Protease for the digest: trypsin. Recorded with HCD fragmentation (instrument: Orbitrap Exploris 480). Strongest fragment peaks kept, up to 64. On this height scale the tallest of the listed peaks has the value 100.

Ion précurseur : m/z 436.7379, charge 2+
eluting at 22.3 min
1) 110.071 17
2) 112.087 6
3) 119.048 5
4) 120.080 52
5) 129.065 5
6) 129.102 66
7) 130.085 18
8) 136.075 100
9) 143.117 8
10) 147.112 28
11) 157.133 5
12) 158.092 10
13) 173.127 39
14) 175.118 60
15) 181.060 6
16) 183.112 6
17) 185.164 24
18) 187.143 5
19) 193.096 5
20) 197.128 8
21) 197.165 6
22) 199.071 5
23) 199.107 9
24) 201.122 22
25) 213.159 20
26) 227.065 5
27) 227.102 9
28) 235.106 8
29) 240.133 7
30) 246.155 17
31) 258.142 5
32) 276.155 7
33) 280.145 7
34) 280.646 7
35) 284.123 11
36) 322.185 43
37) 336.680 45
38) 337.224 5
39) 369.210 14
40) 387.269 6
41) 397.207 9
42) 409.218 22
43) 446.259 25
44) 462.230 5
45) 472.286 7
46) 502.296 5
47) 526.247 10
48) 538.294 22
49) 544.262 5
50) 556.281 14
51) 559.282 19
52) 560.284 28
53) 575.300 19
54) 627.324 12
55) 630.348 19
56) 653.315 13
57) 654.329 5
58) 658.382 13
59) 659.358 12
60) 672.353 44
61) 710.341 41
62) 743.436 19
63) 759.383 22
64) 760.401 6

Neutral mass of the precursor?
(m/z − 1.00728) × 2 = 871.461 Da.

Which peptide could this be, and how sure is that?
ISPEGLEK (prob. 99%)

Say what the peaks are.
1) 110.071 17 [?]
2) 112.087 6 [?]
3) 119.048 5 [?]
4) 120.080 52 [?]
5) 129.065 5 [?]
6) 129.102 66 [y1-H2O]
7) 130.085 18 [y1-NH3]
8) 136.075 100 [?]
9) 143.117 8 [?]
10) 147.112 28 [y1]
11) 157.133 5 [?]
12) 158.092 10 [?]
13) 173.127 39 [a2]
14) 175.118 60 [?]
15) 181.060 6 [?]
16) 183.112 6 [b2-H2O]
17) 185.164 24 [?]
18) 187.143 5 [?]
19) 193.096 5 [?]
20) 197.128 8 [?]
21) 197.165 6 [?]
22) 199.071 5 [?]
23) 199.107 9 [?]
24) 201.122 22 [b2]
25) 213.159 20 [?]
26) 227.065 5 [?]
27) 227.102 9 [?]
28) 235.106 8 [?]
29) 240.133 7 [?]
30) 246.155 17 [?]
31) 258.142 5 [y2-H2O]
32) 276.155 7 [y2]
33) 280.145 7 [?]
34) 280.646 7 [?]
35) 284.123 11 [int PEG]
36) 322.185 43 [?]
37) 336.680 45 [y6^2]
38) 337.224 5 [?]
39) 369.210 14 [?]
40) 387.269 6 [?]
41) 397.207 9 [int PEGL]
42) 409.218 22 [?]
43) 446.259 25 [y4]
44) 462.230 5 [?]
45) 472.286 7 [?]
46) 502.296 5 [?]
47) 526.247 10 [int PEGLE]
48) 538.294 22 [?]
49) 544.262 5 [?]
50) 556.281 14 [?]
51) 559.282 19 [?]
52) 560.284 28 [?]
53) 575.300 19 [y5]
54) 627.324 12 [?]
55) 630.348 19 [?]
56) 653.315 13 [?]
57) 654.329 5 [?]
58) 658.382 13 [?]
59) 659.358 12 [?]
60) 672.353 44 [y6]
61) 710.341 41 [?]
62) 743.436 19 [?]
63) 759.383 22 [y7]
64) 760.401 6 [?]

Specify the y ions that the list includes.
y1, y2, y4, y5, y6 and y7.